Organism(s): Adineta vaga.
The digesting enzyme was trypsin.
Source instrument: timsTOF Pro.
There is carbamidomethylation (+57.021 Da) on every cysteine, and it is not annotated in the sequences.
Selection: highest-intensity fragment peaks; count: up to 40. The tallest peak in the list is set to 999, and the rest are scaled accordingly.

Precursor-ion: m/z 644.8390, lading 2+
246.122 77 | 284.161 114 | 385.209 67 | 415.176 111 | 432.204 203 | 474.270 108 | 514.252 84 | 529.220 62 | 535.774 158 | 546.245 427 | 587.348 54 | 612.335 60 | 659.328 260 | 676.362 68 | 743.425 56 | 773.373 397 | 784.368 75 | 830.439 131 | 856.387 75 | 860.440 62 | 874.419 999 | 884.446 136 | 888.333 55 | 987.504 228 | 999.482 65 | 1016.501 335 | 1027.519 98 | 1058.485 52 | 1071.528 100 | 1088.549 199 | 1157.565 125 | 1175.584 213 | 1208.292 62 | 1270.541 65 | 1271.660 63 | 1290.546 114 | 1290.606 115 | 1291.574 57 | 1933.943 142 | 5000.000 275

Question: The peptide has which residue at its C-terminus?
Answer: It is arginine (R).

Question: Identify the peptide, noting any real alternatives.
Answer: ISTITNINPCR (confident)

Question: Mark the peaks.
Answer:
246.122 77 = ? | 284.161 114 = b3-18 | 385.209 67 = ? | 415.176 111 = y3-17 | 432.204 203 = y3 | 474.270 108 = ? | 514.252 84 = ? | 529.220 62 = y4-17 | 535.774 158 = y9-18^2+ | 546.245 427 = y4 | 587.348 54 = ? | 612.335 60 = b6-18 | 659.328 260 = y5 | 676.362 68 = ? | 743.425 56 = b7 | 773.373 397 = y6 | 784.368 75 = ? | 830.439 131 = ? | 856.387 75 = ? | 860.440 62 = ? | 874.419 999 = y7 | 884.446 136 = ? | 888.333 55 = ? | 987.504 228 = y8 | 999.482 65 = ? | 1016.501 335 = ? | 1027.519 98 = ? | 1058.485 52 = ? | 1071.528 100 = y9-17 | 1088.549 199 = y9 | 1157.565 125 = y10-18 | 1175.584 213 = y10 | 1208.292 62 = ? | 1270.541 65 = ? | 1271.660 63 = ? | 1290.546 114 = ? | 1290.606 115 = ? | 1291.574 57 = ? | 1933.943 142 = ? | 5000.000 275 = ?

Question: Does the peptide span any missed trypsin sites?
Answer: No.

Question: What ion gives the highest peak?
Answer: Ion y7 is the peak at m/z 874.419: the last 7 residues (TNINPCR), charge 1+.

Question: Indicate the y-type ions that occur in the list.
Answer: y3, y4, y5, y6, y7, y8, y9 and y10.